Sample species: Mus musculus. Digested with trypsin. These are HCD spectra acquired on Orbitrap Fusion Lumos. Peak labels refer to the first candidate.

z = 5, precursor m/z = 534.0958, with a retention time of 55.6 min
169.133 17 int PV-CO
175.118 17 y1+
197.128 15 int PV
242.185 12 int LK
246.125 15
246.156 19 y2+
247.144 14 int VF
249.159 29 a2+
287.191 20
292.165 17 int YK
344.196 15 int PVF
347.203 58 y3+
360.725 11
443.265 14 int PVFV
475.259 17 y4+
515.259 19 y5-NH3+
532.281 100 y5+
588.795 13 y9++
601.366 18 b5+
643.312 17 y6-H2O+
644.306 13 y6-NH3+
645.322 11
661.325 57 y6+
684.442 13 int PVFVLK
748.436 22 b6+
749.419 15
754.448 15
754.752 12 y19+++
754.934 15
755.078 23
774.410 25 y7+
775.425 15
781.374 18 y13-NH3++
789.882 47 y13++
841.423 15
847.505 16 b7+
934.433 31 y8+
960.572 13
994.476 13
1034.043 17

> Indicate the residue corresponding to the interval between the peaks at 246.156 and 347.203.
The two peaks differ by 101.047; this matches threonine (T), residue mass 101.048.

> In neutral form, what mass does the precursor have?
The neutral mass is 2665.443 Da, from (m/z − 1.00728) × 5.

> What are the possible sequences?
LYKPVFVLKPASFK[GG]C[Carbamidomethyl]LEGQTAR
Confidence: confident
Could also be: none

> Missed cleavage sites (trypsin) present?
None.

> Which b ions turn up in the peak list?
b5, b6 and b7.

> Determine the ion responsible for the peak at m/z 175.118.
Identity of m/z 175.118: y1+ - the last residue (R), charge 1+.